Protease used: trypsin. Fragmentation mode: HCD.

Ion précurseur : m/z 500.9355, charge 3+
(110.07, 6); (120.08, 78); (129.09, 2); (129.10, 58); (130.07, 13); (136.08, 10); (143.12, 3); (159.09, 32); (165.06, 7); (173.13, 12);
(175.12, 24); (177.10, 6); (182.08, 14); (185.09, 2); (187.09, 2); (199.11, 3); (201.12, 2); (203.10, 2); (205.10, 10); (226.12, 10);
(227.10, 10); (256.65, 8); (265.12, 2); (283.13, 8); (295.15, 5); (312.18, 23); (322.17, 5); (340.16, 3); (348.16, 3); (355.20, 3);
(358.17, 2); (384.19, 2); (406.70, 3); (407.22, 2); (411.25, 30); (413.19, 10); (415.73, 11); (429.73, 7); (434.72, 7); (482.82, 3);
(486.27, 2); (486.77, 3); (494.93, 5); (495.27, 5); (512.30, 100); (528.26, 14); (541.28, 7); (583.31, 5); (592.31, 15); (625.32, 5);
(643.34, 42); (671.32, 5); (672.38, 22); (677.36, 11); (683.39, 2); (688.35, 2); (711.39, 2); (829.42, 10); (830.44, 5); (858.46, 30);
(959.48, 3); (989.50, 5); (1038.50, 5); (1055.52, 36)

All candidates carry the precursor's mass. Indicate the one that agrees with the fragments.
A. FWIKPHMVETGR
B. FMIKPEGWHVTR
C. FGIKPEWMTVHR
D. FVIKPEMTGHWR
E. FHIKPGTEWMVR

Option C, FGIKPEWMTVHR. Count the b and y ions that match: 3 for A, 5 for B, 17 for C, 2 for D and 2 for E.

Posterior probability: 99%
Explained peaks:
m/z 110.07: imm(H)
m/z 120.08: imm(F)
m/z 159.09: imm(W)
m/z 173.13: int. TV-CO
m/z 175.12: y1
m/z 177.10: a2
m/z 187.09: b2-H2O
m/z 199.11: int. PE-CO
m/z 201.12: int. TV
m/z 205.10: b2
m/z 227.10: int. PE
m/z 256.65: y4++
m/z 295.15: y2-NH3
m/z 312.18: y2
m/z 322.17: y5++
m/z 355.20: int. KPE
m/z 406.70: y6-NH3++
m/z 411.25: y3
m/z 413.19: int. PEW
m/z 429.73: b7++
m/z 494.93: prec-H2O+++
m/z 495.27: y4-NH3
m/z 512.30: y4
m/z 528.26: y8++
m/z 541.28: int. KPEW
m/z 583.31: y9-H2O++
m/z 592.31: y9++
m/z 625.32: y5-H2O
m/z 643.34: y5
m/z 672.38: b6
m/z 677.36: y11++
m/z 829.42: y6
m/z 858.46: b7
m/z 989.50: b8
m/z 1055.52: y8